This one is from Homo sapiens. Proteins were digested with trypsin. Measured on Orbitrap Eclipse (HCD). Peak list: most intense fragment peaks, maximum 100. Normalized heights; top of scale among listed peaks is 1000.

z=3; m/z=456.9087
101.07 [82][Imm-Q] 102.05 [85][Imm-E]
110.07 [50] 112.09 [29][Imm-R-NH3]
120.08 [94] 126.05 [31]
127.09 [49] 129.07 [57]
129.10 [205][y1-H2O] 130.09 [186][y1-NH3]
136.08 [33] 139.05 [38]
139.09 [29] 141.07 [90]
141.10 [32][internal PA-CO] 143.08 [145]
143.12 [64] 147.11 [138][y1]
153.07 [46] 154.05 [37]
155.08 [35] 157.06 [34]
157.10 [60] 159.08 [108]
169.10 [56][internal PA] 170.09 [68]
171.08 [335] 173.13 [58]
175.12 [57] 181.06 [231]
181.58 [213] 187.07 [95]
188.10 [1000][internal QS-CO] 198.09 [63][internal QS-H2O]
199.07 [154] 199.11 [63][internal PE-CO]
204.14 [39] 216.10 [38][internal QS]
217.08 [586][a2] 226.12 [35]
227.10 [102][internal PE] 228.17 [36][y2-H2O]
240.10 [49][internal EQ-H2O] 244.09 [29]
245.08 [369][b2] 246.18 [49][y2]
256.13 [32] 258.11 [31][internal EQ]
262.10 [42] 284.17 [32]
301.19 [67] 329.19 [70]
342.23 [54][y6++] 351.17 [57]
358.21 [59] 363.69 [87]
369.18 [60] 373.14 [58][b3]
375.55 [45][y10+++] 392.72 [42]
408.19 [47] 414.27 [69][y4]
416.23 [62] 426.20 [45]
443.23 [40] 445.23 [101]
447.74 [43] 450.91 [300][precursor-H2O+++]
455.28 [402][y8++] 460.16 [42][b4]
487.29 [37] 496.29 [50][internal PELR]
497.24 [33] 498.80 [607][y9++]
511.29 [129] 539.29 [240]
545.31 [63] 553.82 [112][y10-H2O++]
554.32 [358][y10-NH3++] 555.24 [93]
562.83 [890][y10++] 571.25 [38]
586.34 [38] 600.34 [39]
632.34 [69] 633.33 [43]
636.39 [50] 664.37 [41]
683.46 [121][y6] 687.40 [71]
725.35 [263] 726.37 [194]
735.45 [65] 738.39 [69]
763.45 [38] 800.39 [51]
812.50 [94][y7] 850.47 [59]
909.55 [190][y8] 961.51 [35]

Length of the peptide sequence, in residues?
Its length is 12 residues.

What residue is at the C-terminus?
Residue: lysine (K).

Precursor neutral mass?
1367.704 Da, i.e. (m/z − 1.00728) × 3.

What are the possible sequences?
DEQSPELRPAVK
Confidence: 0.99
Other candidates: none found